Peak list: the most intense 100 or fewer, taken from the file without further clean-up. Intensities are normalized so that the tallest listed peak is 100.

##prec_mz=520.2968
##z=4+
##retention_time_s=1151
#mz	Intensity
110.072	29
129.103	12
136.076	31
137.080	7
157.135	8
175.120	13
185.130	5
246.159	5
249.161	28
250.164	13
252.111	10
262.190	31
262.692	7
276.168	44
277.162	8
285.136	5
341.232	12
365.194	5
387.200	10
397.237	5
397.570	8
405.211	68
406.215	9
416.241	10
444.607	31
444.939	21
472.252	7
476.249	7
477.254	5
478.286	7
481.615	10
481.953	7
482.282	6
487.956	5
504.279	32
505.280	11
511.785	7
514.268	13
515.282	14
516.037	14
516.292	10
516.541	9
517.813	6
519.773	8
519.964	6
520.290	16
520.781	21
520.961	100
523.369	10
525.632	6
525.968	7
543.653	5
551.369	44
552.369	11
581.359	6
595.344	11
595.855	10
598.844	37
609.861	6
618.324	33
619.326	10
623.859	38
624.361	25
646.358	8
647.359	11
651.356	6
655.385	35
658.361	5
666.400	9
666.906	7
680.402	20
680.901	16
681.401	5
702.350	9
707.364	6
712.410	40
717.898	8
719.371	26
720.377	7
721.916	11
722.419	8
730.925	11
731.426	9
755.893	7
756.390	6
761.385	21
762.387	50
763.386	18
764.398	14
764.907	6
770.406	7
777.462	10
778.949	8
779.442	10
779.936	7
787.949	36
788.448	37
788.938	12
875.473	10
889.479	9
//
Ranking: {"ALRPLPEKFHGLTNVETR": 0.99}
Formula: C93H152N28O26
Calculated mass: 2077.1433 Da
Precursor mass error: +7.1 ppm
Bonds covered: 12 of 17
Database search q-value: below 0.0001
Source protein: Lysine--tRNA ligase (lysS, A0A8S0W1U6)
Position in protein: 131-148
Fragment matches: 405.211 y3 | 276.168 y2 | 551.369 b5 | 712.410 internal PLPEKF | 623.859 b11^2 | 788.448 b14^2 iso1 | 787.949 b14^2 | 618.324 y5 | 504.279 y4 | 110.072 H immonium | 719.371 y6 | 624.361 b11^2 iso1 | 680.402 b12^2 | 680.901 b12^2 iso1 | 516.037 precursor-NH3^4 | 175.120 y1 | 341.232 b3 | 595.344 b10^2 | 552.369 b5 iso1 | 730.925 b13^2 | 505.280 y4 iso1 | 721.916 b13-H2O^2 | 387.200 y3-H2O | 619.326 y5 iso1 | 777.462 b7 | 516.292 precursor-NH3^4 iso1 | 416.241 b11^3 | 406.215 y3 iso1 | 702.350 y6-NH3 | 516.541 precursor-NH3^4 iso2 | 889.479 y8 | 731.426 b13^2 iso1 | 157.135 a2 | 722.419 b13-H2O^2 iso1 | 778.949 b14-H2O^2 | 755.893 y13-NH3^2 | 720.377 y6 iso1 | 525.968 b14^3 iso1 | 517.813 b9-H2O^2 | 707.364 y12-NH3^2 | 651.356 y11^2 | 756.390 y13-NH3^2 iso1 | 525.632 b14^3 | 681.401 b12^2 iso2 | 285.136 internal FH | 397.237 b10^3 | 185.130 b2

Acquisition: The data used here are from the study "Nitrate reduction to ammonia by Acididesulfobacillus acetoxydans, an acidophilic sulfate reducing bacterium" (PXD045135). This sample is of Acididesulfobacillus acetoxydans origin. Protease for the digest: trypsin. The spectra come from Orbitrap Exploris 480, and fragmentation was by HCD.